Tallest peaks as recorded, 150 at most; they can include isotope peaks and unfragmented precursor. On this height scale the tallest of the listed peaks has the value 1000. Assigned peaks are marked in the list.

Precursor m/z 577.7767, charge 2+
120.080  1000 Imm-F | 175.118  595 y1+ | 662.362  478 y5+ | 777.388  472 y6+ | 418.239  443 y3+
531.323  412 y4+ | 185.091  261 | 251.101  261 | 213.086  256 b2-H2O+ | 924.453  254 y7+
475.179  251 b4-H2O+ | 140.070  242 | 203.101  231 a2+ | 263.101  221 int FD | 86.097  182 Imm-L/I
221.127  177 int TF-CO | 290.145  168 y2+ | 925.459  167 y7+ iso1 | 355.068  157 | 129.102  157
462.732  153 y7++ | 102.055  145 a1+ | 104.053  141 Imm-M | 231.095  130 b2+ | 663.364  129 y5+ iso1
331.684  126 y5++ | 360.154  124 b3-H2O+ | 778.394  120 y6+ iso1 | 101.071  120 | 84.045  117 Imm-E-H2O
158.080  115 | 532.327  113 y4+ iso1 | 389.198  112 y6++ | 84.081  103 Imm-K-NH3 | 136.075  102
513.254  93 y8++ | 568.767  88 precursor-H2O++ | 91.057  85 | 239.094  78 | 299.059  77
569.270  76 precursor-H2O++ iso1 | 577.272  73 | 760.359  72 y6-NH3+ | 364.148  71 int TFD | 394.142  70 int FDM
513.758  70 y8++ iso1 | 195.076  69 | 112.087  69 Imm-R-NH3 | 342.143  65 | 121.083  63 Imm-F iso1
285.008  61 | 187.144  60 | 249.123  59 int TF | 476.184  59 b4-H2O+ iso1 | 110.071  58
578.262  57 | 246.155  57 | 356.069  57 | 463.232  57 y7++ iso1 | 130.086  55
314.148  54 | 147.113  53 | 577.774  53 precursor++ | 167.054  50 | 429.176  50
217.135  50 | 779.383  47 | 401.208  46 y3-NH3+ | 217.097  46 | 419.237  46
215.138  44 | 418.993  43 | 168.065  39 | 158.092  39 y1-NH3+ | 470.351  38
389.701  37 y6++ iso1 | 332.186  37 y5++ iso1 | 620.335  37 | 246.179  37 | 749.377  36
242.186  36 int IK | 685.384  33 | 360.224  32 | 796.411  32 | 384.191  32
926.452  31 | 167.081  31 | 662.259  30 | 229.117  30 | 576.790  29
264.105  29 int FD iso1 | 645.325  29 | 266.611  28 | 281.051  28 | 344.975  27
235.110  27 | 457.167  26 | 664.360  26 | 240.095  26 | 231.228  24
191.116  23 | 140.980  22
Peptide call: ETFDMIKDR, probability 99%
Chemical formula: C49H79N13O17S; Explained intensity: 69%; Bond coverage: 8 of 8; Species: Nitrospira moscoviensis; Measured neutral mass: 1153.539 Da

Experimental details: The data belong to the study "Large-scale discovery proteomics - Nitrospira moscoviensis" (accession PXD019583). Organism: Nitrospira moscoviensis. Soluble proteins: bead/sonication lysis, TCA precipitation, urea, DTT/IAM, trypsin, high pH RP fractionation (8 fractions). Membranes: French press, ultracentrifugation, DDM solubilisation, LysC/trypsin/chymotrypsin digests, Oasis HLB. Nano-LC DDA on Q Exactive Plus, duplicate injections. Recorded for this sample: run type: fraction series; strain: M-1; genome: NZ_CP011801.1; material: cells; medium: NOB mineral salts medium with nitrite; setting: membrane bioreactor, steady state; extract: soluble protein fraction, high pH reversed-phase fractionated; fraction: high pH fraction 2. Digest: trypsin.